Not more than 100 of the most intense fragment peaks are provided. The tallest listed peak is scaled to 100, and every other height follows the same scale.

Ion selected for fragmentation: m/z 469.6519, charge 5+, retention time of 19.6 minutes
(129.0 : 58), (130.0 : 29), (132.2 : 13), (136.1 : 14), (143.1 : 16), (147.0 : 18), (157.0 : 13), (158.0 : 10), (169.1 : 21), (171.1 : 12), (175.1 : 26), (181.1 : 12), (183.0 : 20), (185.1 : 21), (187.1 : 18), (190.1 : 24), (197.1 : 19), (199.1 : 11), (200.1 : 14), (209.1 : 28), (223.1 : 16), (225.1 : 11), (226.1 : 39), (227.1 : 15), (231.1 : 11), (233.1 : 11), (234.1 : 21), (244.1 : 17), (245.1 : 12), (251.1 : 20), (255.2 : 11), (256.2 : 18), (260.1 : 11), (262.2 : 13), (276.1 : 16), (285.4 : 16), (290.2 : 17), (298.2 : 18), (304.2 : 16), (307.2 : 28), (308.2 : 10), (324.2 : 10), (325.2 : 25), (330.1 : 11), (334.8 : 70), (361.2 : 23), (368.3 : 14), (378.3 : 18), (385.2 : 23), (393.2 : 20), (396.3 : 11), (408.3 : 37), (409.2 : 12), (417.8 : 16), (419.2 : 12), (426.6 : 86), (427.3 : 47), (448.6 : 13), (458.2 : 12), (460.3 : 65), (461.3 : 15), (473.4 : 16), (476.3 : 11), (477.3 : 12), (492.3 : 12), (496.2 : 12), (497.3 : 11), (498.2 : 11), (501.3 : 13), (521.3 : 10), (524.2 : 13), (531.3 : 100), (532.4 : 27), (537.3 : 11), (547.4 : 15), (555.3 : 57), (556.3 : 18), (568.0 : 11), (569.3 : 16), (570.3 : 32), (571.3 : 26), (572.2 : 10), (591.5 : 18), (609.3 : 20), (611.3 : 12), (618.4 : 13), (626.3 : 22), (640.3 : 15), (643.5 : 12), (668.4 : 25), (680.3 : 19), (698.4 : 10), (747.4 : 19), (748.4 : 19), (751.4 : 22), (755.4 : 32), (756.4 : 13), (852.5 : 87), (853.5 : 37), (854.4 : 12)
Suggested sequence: KPVTEAQSC[+57.0215]HLAAVPSHAVVSR (99%)
Mods: carbamidomethylation on C9 | Error: +4.8 ppm | Intensity explained: 39% | Bond coverage: 12 of 21 | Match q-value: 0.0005 | Stretches of unproven order: K1-P2, T4-E5, A6-L11, A12-V14
Fragment assignments:
175.1 → y1
262.2 → y2
361.2 → y3
460.3 → y4
531.3 → y5
668.4 → y6
334.8 → y6++
755.4 → y7
852.5 → y8
547.4 → y11++
226.1 → b2
325.2 → b3
555.3 → b5
209.1 → b2-NH3
307.2 → b3-H2O
408.3 → b4-H2O
537.3 → b5-H2O
609.3 → b6-NH3
626.3 → b6 or b11++
461.3 → y4 isotope
532.4 → y5 isotope
556.3 → b5 isotope
756.4 → y7 isotope
853.5 → y8 isotope

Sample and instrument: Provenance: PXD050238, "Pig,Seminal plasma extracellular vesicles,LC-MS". Source species: Sus scrofa domesticus. Proteomics of seminal plasma extracellular vesicles from boars with extremely high or low sperm motility, to find protein biomarkers related to sperm motility. Twelve boars were studied, six per motility group. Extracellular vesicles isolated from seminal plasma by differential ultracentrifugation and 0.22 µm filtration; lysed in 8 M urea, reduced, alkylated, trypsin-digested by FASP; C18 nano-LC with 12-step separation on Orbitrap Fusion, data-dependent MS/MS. Conditions of this sample: strain: Yorkshire; material: seminal plasma extracellular vesicles; extract: ultracentrifugation-isolated vesicles, urea lysis, FASP trypsin digest. Digestion enzyme: trypsin. How were the spectra acquired? On Orbitrap Fusion, using HCD. Fragments were measured at unit resolution, so match them within 0.5 m/z.